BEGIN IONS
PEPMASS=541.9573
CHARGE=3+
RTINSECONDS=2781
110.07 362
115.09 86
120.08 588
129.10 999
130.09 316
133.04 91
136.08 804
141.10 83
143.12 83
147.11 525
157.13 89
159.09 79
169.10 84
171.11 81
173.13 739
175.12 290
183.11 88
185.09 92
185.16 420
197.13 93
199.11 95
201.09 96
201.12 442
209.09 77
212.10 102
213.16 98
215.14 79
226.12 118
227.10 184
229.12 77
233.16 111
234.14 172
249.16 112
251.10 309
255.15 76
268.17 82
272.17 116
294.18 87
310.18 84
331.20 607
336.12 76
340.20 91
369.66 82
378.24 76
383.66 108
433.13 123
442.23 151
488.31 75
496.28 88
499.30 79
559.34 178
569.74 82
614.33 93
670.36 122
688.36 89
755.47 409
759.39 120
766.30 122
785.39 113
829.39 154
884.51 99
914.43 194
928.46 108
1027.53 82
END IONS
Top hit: KDPNKLVFC[Carbamidomethyl]EVFK
Assignment confidence: fairly confident, 90%
Monoisotopic mass: 1622.8490 Da; Mass error: +0.6 ppm; Cleavages seen: 5 of 12; Source protein: Glutamine synthetase (GLUL, G1SW00); Position in protein: 91-103; Neutral mass: 1622.850 Da
What each peak is: {"120.08": "immonium F", "129.10": "y1-H2O", "130.09": "y1-NH3", "133.04": "immonium C(cam)", "147.11": "y1", "197.13": "y3++", "226.12": "b2-H2O", "227.10": "b2-NH3", "294.18": "y2", "340.20": "b6-NH3++", "829.39": "y6", "928.46": "y7"}

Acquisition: Organism: Oryctolagus cuniculus. Conditions of this sample: material: brain-derived extracellular vesicles. Proteolytic enzyme: trypsin. Spectra were acquired on Orbitrap Exploris 240.